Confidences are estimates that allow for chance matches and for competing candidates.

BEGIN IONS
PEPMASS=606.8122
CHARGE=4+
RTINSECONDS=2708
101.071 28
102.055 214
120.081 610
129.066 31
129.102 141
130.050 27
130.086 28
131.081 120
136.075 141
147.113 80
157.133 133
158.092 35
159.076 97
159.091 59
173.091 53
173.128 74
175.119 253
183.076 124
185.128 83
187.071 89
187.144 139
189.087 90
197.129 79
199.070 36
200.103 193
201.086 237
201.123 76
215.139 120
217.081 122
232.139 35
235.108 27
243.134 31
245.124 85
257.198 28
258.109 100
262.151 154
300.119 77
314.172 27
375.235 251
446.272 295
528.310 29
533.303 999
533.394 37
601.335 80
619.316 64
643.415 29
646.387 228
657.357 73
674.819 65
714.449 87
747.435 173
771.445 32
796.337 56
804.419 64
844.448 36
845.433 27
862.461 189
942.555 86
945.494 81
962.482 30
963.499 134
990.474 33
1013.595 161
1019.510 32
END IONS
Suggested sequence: KKEAAEFSAGEAELTDTLSALSR, probability 99%
Modified residues: none | Elemental formula: C103H170N28O39 | Calculated monoisotopic mass: 2423.2180 Da | Mass error: +0.7 ppm | Share of listed intensity explained: 82% | Backbone bonds with an ion: 16 of 22 | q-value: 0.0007 | Observed mass: 2423.220 Da
Ions assigned: y1 175.12 | y2 262.15 | y3 375.24 | y4 446.27 | y5 533.30 | y6 646.39 | y7 747.44 | y8 862.46 | y9 963.50 | b2 257.20 | b2^2 129.10 | b5 528.31 | b6 657.36 | b7 804.42 | b9 962.48 | b10 1019.51 | b13^2 674.82 | y1-NH3 158.09 | y2-NH3 245.12 | y8-H2O 844.45 | y8-NH3 845.43 | y9-H2O 945.49 | internal-AG-CO 101.07 | internal-AG 129.07 | internal-SA-CO 131.08 | internal-AL-CO 157.13 | internal-SA 159.08 | internal-EA-CO 173.09 | internal-LS-CO 173.13 | internal-EA-H2O 183.08 | internal-AL 185.13 | internal-GE 187.07 | internal-LT-CO 187.14 | internal-TD-CO 189.09 | internal-LT-H2O 197.13 | internal-TD-H2O 199.07 | internal-EA 201.09 | internal-LS 201.12 | internal-LT 215.14 | internal-TD 217.08 | internal-FS 235.11 | internal-EL 243.13 | internal-AGE 258.11 | internal-AEL 314.17 | imm. E 102.06 | imm. F 120.08

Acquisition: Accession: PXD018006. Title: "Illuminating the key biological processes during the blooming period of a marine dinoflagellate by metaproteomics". This sample is of Prorocentrum donghaiense origin. The sample: material: cells (field phytoplankton); setting: coastal sea, dinoflagellate bloom area; extract: tryptic peptides, high-pH reversed-phase fraction. For digestion, trypsin was used. The instrument in this experiment was Q Exactive HF; ions were fragmented by HCD.